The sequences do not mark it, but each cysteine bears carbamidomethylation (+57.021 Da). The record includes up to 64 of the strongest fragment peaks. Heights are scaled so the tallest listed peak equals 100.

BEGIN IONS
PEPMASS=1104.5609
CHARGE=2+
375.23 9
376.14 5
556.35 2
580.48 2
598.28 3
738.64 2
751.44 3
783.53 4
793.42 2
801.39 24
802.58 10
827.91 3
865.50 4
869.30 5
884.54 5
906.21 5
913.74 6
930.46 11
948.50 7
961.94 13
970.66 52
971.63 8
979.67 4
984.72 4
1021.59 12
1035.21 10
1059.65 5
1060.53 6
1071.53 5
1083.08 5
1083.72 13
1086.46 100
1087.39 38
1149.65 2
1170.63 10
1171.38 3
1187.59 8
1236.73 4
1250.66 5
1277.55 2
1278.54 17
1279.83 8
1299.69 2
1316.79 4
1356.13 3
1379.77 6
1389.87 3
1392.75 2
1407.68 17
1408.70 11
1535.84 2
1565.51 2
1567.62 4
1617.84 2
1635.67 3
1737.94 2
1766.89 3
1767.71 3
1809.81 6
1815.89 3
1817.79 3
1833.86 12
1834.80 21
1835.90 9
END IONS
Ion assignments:
| m/z | ion |
|---|---|
| 375.23 | y3 |
| 801.39 | y7 |
| 930.46 | y8 |
| 1187.59 | y10 |
| 793.42 | y13²⁺ |
| 865.50 | y15²⁺ |
| 970.66 | y17²⁺ |
| 1035.21 | y18²⁺ |
| 1021.59 | b9 |
| 1149.65 | b10 |
| 1278.54 | b11 |
| 1407.68 | b12 |
| 1617.84 | b14 |
| 1833.86 | b16 |
| 783.53 | y7-H2O |
| 827.91 | y14-H2O²⁺ |
| 1809.81 | y16-NH3 |
| 1815.89 | b16-H2O |
| 751.44 | a7 |
| 1250.66 | a11 |
| 1379.77 | a12 |
| 961.94 | y17-H2O²⁺ or y17-NH3²⁺ |
| 802.58 | y7 13C |
| 1408.70 | b12 13C |
Proposed sequence: [Delta:H(2)C(2)]-LEIPGSRLEQEEPLTDAER, fairly high, 85%
Precursor error: +0.1 ppm; Matched intensity: 43%; Bonds covered: 10 of 18; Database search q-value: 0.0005; Species: Homo sapiens; Precursor neutral mass: 2207.107 Da; Order not fixed by the main ion series: I3-P4, G5-S6, R7-E9, P13-L14, T15-D16, A17-R19

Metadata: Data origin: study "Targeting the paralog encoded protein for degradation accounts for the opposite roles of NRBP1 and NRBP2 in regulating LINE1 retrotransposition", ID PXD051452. The sample analysed here came from Homo sapiens. Experimental condition: strain: MCF-7; material: cells; extract: immunoprecipitate, in-gel trypsin digest. Peptides were produced with trypsin as the protease. Fragments were measured at unit resolution, so match them within 0.5 m/z.